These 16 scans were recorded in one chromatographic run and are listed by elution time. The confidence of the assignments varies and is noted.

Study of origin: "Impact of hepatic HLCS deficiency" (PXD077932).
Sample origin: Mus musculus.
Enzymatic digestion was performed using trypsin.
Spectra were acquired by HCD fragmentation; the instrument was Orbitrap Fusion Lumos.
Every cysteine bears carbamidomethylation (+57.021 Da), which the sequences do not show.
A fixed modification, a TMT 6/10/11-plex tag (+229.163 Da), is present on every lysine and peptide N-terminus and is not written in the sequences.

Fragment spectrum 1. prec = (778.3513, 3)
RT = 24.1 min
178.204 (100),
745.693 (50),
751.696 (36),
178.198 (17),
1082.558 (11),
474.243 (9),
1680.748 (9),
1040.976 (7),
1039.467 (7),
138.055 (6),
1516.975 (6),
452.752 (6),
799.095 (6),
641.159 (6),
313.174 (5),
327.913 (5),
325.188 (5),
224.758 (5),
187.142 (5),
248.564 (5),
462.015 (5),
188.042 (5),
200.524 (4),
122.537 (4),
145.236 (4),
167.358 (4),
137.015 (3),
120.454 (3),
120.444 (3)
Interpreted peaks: no ion series assigned
Candidates, best first: no peptide assigned
Precursor neutral mass: 2332.032 Da

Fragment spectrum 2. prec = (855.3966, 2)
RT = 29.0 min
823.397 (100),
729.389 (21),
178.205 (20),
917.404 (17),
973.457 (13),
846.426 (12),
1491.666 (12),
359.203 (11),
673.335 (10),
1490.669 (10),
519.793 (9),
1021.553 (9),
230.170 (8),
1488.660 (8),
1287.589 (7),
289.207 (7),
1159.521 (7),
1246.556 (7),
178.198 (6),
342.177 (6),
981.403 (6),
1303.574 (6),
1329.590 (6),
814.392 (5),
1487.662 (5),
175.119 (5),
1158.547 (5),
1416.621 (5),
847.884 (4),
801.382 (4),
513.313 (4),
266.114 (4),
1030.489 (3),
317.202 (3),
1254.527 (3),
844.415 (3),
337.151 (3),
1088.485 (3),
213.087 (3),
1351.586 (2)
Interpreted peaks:
175.119	y1
359.203	y3
729.389	y6
844.415	y7
973.457	y8
1088.485	y9
1159.521	y10
1246.556	y11
317.202	b1
981.403	b7
1351.586	b10
342.177	y3-NH3
1329.590	y12-CH4SO
673.335	b5-CH4SO
917.404	b7-CH4SO
1030.489	b8-CH4SO
1158.547	b9-CH4SO
1287.589	b10-CH4SO
289.207	a1
823.397	parent-CH4SO(2+)
230.170	tag ion
Candidates, best first:
* SM[+15.9949]SADEDLQEPSR, 0.99
Formula: C65[13C]4H113N18[15N]O29S
Error: +0.6 ppm
Precursor neutral mass: 1708.779 Da

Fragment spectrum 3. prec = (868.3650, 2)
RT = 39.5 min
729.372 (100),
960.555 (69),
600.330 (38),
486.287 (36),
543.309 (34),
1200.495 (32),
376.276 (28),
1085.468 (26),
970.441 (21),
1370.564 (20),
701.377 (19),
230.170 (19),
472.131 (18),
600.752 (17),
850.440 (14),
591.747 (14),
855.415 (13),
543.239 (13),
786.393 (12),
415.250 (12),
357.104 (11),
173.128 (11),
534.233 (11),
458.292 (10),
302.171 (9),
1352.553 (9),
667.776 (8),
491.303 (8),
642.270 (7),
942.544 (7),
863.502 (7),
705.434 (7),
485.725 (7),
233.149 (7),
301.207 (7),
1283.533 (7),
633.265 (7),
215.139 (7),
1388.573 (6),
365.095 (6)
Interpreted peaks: no ion series assigned
Candidates, best first: not identified
Precursor neutral mass: 1734.715 Da

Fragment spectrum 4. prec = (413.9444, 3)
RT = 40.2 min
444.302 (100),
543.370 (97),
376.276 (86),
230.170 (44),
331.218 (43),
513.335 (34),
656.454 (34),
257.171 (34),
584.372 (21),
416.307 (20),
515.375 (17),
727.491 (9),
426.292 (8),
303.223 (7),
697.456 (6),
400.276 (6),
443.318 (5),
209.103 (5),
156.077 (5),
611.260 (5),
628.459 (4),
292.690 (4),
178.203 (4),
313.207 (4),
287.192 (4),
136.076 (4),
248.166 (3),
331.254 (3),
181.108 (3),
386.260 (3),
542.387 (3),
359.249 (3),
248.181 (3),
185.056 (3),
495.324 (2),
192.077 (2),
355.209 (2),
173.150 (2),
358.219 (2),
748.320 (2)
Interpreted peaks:
376.276	y1
513.335	y2
257.171	y2(2+)
584.372	y3
292.690	y3(2+)
697.456	y4
331.218	b1
444.302	b2
543.370	b3
656.454	b4
727.491	b5
359.249	y1-NH3
495.324	y2-H2O
426.292	b2-H2O
303.223	a1
416.307	a2
515.375	a3
628.459	a4
181.108	int. AH-CO
209.103	int. AH
230.170	tag ion
Candidates, best first:
* TIVIAHK, 0.50
* TIIVAHK, 0.20
Precursor neutral mass: 1238.811 Da

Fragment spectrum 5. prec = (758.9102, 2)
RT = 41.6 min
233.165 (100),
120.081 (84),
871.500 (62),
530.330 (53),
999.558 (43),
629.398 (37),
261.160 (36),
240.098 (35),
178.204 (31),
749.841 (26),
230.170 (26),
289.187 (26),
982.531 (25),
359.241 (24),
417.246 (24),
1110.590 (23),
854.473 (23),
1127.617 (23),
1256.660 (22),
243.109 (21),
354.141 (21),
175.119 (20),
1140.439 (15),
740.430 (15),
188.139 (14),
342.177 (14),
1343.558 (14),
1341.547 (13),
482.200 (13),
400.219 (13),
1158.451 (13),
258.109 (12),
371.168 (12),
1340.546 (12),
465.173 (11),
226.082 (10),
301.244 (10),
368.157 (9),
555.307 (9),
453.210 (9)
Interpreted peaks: no ion series assigned
Candidates, best first: unknown
Precursor neutral mass: 1515.806 Da

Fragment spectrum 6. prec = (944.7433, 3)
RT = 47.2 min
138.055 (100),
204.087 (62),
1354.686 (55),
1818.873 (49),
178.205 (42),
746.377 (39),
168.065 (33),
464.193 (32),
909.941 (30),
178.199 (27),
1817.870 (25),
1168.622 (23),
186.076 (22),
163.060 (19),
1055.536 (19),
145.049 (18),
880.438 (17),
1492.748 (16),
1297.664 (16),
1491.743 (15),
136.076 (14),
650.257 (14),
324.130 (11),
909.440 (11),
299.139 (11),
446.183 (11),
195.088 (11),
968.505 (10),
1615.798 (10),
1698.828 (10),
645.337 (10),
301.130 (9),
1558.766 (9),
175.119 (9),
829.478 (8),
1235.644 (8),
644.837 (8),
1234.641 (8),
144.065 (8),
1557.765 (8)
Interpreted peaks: no ion series assigned
Candidates, best first: unidentified
Precursor neutral mass: 2831.208 Da

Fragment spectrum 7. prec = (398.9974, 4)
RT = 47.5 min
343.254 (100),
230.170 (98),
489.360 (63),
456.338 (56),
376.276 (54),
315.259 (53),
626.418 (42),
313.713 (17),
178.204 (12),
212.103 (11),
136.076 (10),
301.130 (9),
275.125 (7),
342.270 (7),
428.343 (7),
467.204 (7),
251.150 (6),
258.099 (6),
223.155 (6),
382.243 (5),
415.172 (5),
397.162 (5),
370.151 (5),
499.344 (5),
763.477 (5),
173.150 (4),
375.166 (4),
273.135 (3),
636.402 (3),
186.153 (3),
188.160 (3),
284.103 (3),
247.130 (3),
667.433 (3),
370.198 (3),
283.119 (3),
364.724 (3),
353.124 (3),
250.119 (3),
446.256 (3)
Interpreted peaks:
376.276	y1
489.360	y2
626.418	y3
313.713	y3(2+)
763.477	y4
382.243	y4(2+)
343.254	b1
456.338	b2
667.433	b4
315.259	a1
428.343	a2
212.103	int. PN
223.155	int. HL-CO
247.130	int. HH-CO
251.150	int. HL
273.135	int. YH-CO
275.125	int. HH
301.130	int. YH
375.166	int. PNY
415.172	int. NYH
136.076	Y immonium
230.170	tag ion
Candidates, best first:
* ILPNYHHLK, 0.99
Formula: C70[13C]8H123N17[15N]2O16
Error: +0.0 ppm
Precursor neutral mass: 1591.960 Da

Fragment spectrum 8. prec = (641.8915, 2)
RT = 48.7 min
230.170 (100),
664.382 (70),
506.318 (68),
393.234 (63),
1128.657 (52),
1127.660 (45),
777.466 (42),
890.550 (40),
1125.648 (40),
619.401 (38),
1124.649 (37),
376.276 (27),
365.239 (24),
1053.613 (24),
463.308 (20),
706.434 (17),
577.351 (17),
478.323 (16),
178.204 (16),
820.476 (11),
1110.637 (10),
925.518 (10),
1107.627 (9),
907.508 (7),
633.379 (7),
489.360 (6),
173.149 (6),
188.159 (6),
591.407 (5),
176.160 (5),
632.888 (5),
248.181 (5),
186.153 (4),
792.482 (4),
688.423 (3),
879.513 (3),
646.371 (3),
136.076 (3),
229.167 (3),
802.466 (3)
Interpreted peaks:
376.276	y1
463.308	y2
577.351	y3
664.382	y4
777.466	y5
890.550	y6
393.234	b1
506.318	b2
619.401	b3
706.434	b4
820.476	b5
907.508	b6
646.371	y4-H2O
688.423	b4-H2O
802.466	b5-H2O
365.239	a1
478.323	a2
591.407	a3
792.482	a5
879.513	a6
632.888	parent-H2O(2+)
633.379	parent-NH3(2+)
136.076	Y immonium
230.170	tag ion
Candidates, best first:
* YLISNSK, 0.99
Formula: C53[13C]8H101N11[15N]2O16
Error: -1.1 ppm
Precursor neutral mass: 1281.768 Da

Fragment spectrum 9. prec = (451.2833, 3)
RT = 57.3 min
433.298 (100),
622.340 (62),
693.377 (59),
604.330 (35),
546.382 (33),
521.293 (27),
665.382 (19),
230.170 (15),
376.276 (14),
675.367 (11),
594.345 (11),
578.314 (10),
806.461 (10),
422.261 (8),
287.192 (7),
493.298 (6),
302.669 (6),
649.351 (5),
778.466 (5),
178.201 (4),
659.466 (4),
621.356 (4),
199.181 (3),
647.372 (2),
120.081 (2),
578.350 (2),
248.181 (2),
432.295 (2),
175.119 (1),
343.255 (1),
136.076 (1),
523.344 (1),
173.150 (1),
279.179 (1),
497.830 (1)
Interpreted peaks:
376.276	y1
433.298	y2
546.382	y3
659.466	y4
287.192	b1
521.293	b3
622.340	b4
693.377	b5
806.461	b6
604.330	b4-H2O
675.367	b5-H2O
422.261	a2
493.298	a3
594.345	a4
665.382	a5
778.466	a6
136.076	Y immonium
230.170	tag ion
Candidates, best first:
* GYATALIGK, 0.99
Formula: C57[13C]8H108N12[15N]2O16
Error: +0.3 ppm
Precursor neutral mass: 1350.828 Da

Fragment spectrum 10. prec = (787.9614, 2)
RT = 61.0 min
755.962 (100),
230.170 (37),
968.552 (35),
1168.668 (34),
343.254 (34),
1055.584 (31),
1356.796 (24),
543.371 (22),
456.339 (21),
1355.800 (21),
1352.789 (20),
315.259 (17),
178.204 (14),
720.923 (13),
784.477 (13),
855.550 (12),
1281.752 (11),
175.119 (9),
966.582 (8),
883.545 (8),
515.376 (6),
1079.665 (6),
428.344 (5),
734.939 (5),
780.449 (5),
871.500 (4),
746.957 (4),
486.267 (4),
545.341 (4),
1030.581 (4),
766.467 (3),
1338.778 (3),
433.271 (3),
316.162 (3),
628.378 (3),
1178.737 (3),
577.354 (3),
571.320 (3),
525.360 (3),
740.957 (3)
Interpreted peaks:
175.119	y1
545.341	y5
343.254	b1
456.339	b2
543.371	b3
784.477	b6
883.545	b7
1030.581	b8
316.162	y3-NH3
628.378	y6-CH4SO
871.500	y9-CH4SO
968.552	y10-CH4SO
1055.584	y11-CH4SO
1168.668	y12-CH4SO
525.360	b3-H2O
766.467	b6-H2O
966.582	b8-CH4SO
1079.665	b9-CH4SO
1178.737	b10-CH4SO
315.259	a1
428.344	a2
515.376	a3
855.550	a7
755.962	parent-CH4SO(2+)
230.170	tag ion
Candidates, best first:
* LLSPGSVM[+15.9949]LVSAR, 0.99
Formula: C66[13C]4H124N17[15N]O20S
Error: +1.1 ppm
Precursor neutral mass: 1573.908 Da

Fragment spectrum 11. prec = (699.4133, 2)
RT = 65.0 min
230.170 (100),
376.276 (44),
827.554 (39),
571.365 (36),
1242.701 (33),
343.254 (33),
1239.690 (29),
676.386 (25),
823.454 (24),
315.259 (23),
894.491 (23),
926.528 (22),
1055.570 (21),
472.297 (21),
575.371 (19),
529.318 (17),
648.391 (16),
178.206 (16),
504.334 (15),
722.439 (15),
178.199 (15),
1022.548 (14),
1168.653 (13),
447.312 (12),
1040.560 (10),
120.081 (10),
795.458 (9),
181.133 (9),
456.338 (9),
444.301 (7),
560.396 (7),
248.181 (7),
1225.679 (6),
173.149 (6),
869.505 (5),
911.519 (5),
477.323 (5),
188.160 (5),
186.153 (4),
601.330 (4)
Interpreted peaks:
376.276	y1
504.334	y2
575.371	y3
722.439	y4
869.505	y5
926.528	y6
1055.570	y7
343.254	b1
472.297	b2
529.318	b3
676.386	b4
823.454	b5
894.491	b6
1022.548	b7
315.259	a1
444.301	a2
648.391	a4
795.458	a5
120.081	F immonium
230.170	tag ion
Candidates, best first:
* LEGFFAQK, 0.99
Formula: C61[13C]8H106N12[15N]2O16
Error: +0.0 ppm
Precursor neutral mass: 1396.812 Da

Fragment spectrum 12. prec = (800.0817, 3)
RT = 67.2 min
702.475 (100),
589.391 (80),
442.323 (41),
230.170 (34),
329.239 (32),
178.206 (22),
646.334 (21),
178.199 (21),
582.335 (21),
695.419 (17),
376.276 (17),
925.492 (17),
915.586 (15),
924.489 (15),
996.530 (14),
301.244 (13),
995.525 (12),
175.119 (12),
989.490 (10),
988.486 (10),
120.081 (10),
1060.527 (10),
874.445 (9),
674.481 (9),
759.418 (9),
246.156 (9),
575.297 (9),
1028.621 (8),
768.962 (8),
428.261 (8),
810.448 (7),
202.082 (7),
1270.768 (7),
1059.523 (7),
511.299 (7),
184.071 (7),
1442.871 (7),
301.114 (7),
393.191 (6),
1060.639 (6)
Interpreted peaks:
175.119	y1
246.156	y2
393.191	y3
329.239	b1
442.323	b2
589.391	b3
702.475	b4
915.586	b6
428.261	y4-CH4SO
575.297	y5-CH4SO
646.334	y6-CH4SO
759.418	y7-CH4SO
874.445	y8-CH4SO
988.486	y9-CH4SO
1059.523	y10-CH4SO
301.244	a1
674.481	a4
184.071	int. NS-H2O
202.082	int. NS
301.114	int. AND
120.081	F immonium
230.170	tag ion
989.490	y9-CH4SO isotope
Candidates, best first:
* VIFLVNSGSEANDLAM[+15.9949]VM[+15.9949]AR, 0.90
Formula: C100[13C]4H173N26[15N]O33S2
Error: -0.1 ppm
Precursor neutral mass: 2397.223 Da

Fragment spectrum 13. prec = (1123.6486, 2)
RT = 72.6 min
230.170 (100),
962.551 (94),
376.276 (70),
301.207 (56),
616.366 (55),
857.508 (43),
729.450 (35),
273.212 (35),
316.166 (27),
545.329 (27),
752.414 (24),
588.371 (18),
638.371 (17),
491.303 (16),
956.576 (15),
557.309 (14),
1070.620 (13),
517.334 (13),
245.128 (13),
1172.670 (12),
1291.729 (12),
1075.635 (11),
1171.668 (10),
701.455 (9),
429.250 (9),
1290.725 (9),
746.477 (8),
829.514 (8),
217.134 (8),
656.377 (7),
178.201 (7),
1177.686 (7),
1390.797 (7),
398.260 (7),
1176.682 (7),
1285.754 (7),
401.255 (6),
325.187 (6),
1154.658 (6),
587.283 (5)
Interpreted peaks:
376.276	y1
491.303	y2
638.371	y3
752.414	y4
962.551	y6
1075.635	y7
1176.682	y8
1290.725	y9
301.207	b1
398.260	b2
545.329	b3
616.366	b4
729.450	b5
857.508	b6
956.576	b7
1070.620	b8
1171.668	b9
273.212	a1
517.334	a3
588.371	a4
701.455	a5
829.514	a6
217.134	int. PF-CO
245.128	int. PF
316.166	int. PFA
325.187	int. PLN
429.250	int. PFAL
557.309	int. PFALQ
587.283	int. PLNFD
656.377	int. PFALQV
230.170	tag ion
1172.670	b9 isotope
1177.686	y8 isotope
1291.729	y9 isotope
Candidates, best first:
* APFALQVNTLPLNFDK, 0.99
Formula: C100[13C]8H170N22[15N]2O27
Error: -2.2 ppm
Precursor neutral mass: 2245.283 Da

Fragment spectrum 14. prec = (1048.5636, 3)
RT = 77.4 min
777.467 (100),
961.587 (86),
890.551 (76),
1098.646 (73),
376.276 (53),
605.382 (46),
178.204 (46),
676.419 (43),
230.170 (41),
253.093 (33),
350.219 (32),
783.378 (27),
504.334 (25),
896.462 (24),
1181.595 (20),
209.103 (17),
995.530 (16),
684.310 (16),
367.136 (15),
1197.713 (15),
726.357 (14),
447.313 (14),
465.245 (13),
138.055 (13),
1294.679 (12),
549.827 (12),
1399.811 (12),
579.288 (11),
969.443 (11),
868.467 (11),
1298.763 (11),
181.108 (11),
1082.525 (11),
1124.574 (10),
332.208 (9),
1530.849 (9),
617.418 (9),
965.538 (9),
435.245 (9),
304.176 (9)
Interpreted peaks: no ion series assigned
Candidates, best first: unidentified
Precursor neutral mass: 3142.669 Da

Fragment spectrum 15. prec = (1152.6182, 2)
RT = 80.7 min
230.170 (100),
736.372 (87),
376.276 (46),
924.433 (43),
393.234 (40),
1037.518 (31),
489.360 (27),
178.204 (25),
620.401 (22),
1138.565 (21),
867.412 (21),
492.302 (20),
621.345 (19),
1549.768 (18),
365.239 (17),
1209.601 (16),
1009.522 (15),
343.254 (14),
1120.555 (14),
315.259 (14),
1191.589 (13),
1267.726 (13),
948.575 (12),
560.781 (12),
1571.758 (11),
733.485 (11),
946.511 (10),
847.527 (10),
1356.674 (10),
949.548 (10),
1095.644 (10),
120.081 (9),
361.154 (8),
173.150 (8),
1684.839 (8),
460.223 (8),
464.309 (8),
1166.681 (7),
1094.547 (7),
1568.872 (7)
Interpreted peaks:
376.276	y1
489.360	y2
620.401	y3
733.485	y4
847.527	y5
948.575	y6
1095.644	y7
1166.681	y8
1267.726	y9
1568.872	y12
393.234	b1
492.302	b2
621.345	b3
736.372	b4
867.412	b5
924.433	b6
1037.518	b7
1138.565	b8
1209.601	b9
1356.674	b10
1571.758	b12
1684.839	b13
1120.555	b8-H2O
1191.589	b9-H2O
365.239	a1
464.309	a2
1009.522	a7
460.223	int. TNLM
120.081	F immonium
230.170	tag ion
Candidates, best first:
* YVEDMGLTAFTNLMIK, 0.99
Formula: C99[13C]8H172N20[15N]2O29S2
Error: -4.0 ppm
Precursor neutral mass: 2303.222 Da

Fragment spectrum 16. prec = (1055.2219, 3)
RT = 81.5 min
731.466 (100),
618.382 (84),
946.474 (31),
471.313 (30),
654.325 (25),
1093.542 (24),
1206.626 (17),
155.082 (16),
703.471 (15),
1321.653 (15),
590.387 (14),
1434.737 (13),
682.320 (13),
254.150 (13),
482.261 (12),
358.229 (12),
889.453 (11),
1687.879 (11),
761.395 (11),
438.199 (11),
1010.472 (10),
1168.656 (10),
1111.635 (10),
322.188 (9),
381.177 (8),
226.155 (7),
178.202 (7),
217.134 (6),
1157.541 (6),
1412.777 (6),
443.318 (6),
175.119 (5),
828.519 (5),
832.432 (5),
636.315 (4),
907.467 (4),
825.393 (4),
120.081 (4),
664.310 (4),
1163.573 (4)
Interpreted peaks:
175.119	y1
322.188	y2
825.393	y7
1010.472	y10
1157.541	y11
358.229	b2
471.313	b3
618.382	b4
731.466	b5
828.519	b6
1111.635	b9
1168.656	b10
1412.777	b12
761.395	y7-CH4SO
832.432	y8-CH4SO
889.453	y9-CH4SO
946.474	y10-CH4SO
1093.542	y11-CH4SO
1206.626	y12-CH4SO
1321.653	y13-CH4SO
1434.737	y14-CH4SO
1687.879	y17-CH4SO
443.318	a3
590.387	a4
703.471	a5
155.082	int. PG
254.150	int. PGV
381.177	int. PPGE
438.199	int. PPGEG
482.261	int. PGVID
120.081	F immonium
Candidates, best first:
* GALFLPPGEGPFPGVIDLFGGAGGLM[+15.9949]EFR, 0.90
Formula: C146[13C]4H224N33[15N]O39S
Error: +0.7 ppm
Precursor neutral mass: 3162.644 Da